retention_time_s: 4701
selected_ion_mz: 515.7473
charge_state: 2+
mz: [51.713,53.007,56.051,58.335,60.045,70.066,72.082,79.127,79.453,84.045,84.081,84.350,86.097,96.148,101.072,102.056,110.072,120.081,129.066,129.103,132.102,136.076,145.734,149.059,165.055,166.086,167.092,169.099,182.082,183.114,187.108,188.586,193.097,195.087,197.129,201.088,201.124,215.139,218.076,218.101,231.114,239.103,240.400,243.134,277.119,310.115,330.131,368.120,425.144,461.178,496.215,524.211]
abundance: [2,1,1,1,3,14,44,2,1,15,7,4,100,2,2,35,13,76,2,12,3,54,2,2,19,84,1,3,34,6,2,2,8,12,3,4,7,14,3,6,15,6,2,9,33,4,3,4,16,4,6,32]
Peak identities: 166.086 y_1 +F, 195.087 b_2 +GH, 310.115 b_3 +D, 425.144 b_4 +D, 524.211 b_5 +V, 277.119 y_2-18, 167.092 a_2, 496.215 a_5, 215.139 int. LE-28, 243.134 int. LE, 330.131 int. DDV, 368.120 int. HDD, 72.082 imm. V, 84.045 imm. E-18, 86.097 imm. L/I, 102.056 imm. E, 110.072 imm. H, 120.081 imm. F
Top candidate: GHDDVVLEF
Match probability: 0.90
Mods: none | Molecular formula: C46H67N11O16 | Calculated monoisotopic mass: 1029.4767 Da | Mass error: +3.2 ppm | Matched intensity: 68% | Backbone bonds with an ion: 5 of 8 | Species: Homo sapiens | Residues the ladder does not order: G1-H2, V6-E8

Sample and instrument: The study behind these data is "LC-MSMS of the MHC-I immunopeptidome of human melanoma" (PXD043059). Species of origin: Homo sapiens. Sample conditions: extract: MHC class I immunoprecipitated peptides. These are peptides measured without any protease digest. The mass spectrometer was orbitrap.